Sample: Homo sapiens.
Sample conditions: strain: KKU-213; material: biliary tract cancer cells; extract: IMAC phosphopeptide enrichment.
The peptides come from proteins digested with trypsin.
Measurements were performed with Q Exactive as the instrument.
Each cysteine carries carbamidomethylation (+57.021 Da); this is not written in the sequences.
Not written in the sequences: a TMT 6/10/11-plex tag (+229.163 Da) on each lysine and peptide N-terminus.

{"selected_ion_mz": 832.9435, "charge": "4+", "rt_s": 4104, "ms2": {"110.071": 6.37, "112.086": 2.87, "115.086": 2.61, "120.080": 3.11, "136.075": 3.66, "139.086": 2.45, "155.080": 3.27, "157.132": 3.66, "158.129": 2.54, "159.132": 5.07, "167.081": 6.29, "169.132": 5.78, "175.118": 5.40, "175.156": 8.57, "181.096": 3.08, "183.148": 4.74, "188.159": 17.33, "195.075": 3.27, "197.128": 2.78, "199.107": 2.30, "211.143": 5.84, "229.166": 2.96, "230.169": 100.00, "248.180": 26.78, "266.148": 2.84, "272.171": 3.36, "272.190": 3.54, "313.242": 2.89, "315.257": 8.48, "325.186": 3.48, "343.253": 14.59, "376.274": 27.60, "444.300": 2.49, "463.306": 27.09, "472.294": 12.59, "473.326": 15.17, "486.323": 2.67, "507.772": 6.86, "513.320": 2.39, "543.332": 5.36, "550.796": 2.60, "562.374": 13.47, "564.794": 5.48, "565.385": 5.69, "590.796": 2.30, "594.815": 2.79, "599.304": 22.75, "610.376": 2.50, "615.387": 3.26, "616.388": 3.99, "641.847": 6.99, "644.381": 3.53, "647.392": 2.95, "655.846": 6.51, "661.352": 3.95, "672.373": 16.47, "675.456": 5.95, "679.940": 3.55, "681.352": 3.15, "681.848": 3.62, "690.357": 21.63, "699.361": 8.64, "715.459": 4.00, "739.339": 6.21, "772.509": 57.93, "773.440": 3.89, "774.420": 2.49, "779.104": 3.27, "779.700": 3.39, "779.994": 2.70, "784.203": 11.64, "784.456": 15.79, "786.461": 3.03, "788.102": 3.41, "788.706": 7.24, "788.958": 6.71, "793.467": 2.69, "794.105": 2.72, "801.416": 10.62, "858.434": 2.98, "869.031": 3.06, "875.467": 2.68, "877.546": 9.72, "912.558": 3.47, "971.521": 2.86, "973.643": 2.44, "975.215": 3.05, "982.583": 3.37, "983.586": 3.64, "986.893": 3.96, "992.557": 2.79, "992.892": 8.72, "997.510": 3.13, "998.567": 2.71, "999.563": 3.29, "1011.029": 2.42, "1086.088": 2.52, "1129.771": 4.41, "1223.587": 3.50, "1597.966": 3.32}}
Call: LEAEEGRNS[+79.9663]LS[+79.9663]PVQATQKPLVSK
Confidence: secure
Mods: phosphorylation on S9 and phosphorylation on S11 | Molecular formula: C130[13C]12H243N34[15N]3O49P2 | Monoisotopic mass: 3327.7449 Da | Mass error: -0.0 ppm | Species: Homo sapiens | Measured neutral mass: 3327.745 Da
Identified fragments:
ion	m/z
y(1)	376.27
y(2)	463.31
y(3)	562.37
y(4)	675.46
y(5)	772.51
y(6)	1129.77
y(6)++	565.39
y(8)++	679.94
y(9)++	715.46
y(12)++	877.55
b(1)	343.25
b(2)	472.29
b(3)	543.33
b(4)	672.37
b(5)	801.42
b(6)	858.43
b(7)++	507.77
b(8)++	564.79
y(12)-NH3++	869.03
b(7)-NH3	997.51
b(9)-H3PO4++	599.30
b(10)-H3PO4++	655.85
b(11)-H3PO4++	739.34
a(1)	315.26
a(2)	444.30
a(4)	644.38
int PVQ	325.19
immonium R-NH3	112.09
tag ion	230.17